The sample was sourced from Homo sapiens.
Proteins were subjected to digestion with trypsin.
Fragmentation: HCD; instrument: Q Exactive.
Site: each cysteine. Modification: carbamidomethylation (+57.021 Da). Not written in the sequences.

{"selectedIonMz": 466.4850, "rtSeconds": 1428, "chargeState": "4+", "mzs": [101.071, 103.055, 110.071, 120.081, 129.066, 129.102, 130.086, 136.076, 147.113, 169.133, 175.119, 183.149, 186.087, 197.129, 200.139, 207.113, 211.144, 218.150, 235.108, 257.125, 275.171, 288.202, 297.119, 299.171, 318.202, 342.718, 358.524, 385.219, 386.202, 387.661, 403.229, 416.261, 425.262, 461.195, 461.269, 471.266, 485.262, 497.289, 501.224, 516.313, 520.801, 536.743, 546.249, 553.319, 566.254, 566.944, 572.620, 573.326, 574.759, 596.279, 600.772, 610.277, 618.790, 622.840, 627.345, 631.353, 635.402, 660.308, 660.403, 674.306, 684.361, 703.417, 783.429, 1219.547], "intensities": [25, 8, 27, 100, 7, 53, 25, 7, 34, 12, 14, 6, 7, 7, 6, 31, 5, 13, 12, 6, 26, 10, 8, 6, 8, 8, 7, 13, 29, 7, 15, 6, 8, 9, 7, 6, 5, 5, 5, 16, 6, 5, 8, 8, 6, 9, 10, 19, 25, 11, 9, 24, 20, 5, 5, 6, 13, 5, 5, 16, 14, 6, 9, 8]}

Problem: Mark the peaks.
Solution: 147.113 is y1 +K, 218.150 is y2 +A, 275.171 is y3 +G, 403.229 is y4 +Q, 516.313 is y5 +I, 631.353 is y12++, 572.620 is y16+++, 235.108 is b2 +FS, 461.195 is b7++, 546.249 is b9++ +VA, 574.759 is b10++ +G, 1219.547 is b11 +A, 610.277 is b11++, 674.306 is b12++ +Q, 129.102 is y1-H2O, 130.086 is y1-NH3, 200.139 is y2-H2O, 385.219 is y4-H2O, 386.202 is y4-NH3, 627.345 is y6-NH3, 622.840 is y12-NH3++, 207.113 is a2, 129.066 is internal AG, 186.087 is internal QG, 257.125 is internal GAQ, 299.171 is internal IQG, 101.071 is immonium Q, 110.071 is immonium H, 120.081 is immonium F, 136.076 is immonium Y

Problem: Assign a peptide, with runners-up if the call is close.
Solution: FSDDHYRVAGAQIQGAK
Confidence in the match: 99%

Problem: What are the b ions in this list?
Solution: b2, b7, b9, b10, b11 and b12.

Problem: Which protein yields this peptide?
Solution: NAD(P) transhydrogenase, mitochondrial (NNT, Q13423), residues 101 to 117.

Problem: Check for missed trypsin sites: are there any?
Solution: Yes; the enzyme missed 1, after R7.

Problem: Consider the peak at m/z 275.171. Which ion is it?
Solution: m/z 275.171 is due to y3, that is, the last 3 residues (GAK), charge 1+.